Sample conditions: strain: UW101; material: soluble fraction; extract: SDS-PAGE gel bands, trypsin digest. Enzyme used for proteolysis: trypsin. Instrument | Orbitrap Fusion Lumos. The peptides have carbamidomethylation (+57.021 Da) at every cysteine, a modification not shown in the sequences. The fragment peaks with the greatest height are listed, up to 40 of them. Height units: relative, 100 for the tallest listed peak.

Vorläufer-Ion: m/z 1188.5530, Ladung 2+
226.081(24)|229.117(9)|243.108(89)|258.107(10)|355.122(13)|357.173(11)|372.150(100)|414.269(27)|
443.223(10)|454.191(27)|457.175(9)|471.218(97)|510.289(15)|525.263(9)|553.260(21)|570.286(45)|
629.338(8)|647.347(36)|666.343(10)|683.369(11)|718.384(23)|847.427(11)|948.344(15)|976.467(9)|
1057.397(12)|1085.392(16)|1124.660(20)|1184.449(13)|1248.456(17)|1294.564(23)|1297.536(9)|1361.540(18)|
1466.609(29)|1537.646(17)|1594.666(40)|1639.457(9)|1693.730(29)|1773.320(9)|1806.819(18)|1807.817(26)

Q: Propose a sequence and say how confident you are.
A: NQEVVIVGAGDSACEEAHYLSK 0.99

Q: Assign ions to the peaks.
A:
- b2-NH3, 226.081
- int. EV, 229.117
- b2, 243.108
- int. QE, 258.107
- b3-NH3, 355.122
- int. QEV, 357.173
- b3, 372.150
- a4, 443.223
- b4-NH3, 454.191
- b4, 471.218
- y4, 510.289
- b5-NH3, 553.260
- b5, 570.286
- y5-H2O, 629.338
- y5, 647.347
- b6-NH3, 666.343
- b6, 683.369
- y6, 718.384
- y7, 847.427
- y8, 976.467
- y11, 1294.564
- y13, 1466.609
- y14, 1537.646
- y15, 1594.666
- y16, 1693.730
- y17, 1806.819
- y17 isotope, 1807.817

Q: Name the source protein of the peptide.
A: Thioredoxin reductase (Fjoh_0199, A5FNI6), residues 150 to 171.

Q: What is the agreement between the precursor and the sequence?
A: The theoretical value, m/z 1188.5604, yields a relative error of -6.3 ppm.

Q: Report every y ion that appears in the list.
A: y4, y5, y6, y7, y8, y11, y13, y14, y15, y16 and y17.